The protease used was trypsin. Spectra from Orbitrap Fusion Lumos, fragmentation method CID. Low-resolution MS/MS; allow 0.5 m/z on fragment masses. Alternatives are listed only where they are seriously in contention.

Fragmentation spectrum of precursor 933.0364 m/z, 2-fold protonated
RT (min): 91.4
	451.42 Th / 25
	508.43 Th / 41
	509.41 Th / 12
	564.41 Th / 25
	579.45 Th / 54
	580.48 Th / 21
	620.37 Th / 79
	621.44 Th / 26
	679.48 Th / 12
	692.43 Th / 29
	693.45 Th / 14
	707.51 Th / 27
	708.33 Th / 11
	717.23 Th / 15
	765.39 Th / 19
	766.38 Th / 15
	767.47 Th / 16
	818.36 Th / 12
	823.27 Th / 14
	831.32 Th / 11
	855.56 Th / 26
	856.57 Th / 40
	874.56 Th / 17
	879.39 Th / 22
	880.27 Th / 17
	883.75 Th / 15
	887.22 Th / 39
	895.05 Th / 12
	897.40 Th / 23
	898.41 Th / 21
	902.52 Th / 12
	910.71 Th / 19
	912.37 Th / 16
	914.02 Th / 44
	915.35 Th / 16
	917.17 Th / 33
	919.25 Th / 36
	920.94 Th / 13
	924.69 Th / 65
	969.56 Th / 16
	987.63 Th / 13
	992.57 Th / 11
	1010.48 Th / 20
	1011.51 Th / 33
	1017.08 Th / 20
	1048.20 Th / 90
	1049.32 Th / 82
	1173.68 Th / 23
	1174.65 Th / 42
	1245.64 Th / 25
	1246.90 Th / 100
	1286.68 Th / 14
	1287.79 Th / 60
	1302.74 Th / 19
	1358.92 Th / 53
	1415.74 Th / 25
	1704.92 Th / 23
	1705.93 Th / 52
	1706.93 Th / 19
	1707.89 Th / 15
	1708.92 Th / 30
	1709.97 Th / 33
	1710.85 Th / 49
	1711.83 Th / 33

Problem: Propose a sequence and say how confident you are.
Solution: (+304.21)-SLDGGYLYIAGK(+304.21) (99%)

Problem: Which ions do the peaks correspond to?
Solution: 620.37 b3, 579.45 y3, 508.43 y2, 692.43 y4, 855.56 y5, 621.44 b3 13C, 451.42 y1, 1245.64 y9, 897.40 b6, 1173.68 b8, 879.39 b6-H2O, 580.48 y3 13C, 1010.48 b7, 1286.68 b9, 693.45 y4 13C, 509.41 y2 13C, 992.57 b7-H2O

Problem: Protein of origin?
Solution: Serotransferrin (TF, Q29443, Bos taurus), residues 412 to 423.

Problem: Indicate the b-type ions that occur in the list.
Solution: b3, b6, b7, b8 and b9.

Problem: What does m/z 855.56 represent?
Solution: The peak at m/z 855.56 is assigned to y5, which represents the last 5 residues (YIAGK), charge 1+.

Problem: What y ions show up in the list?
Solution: y1, y2, y3, y4, y5 and y9.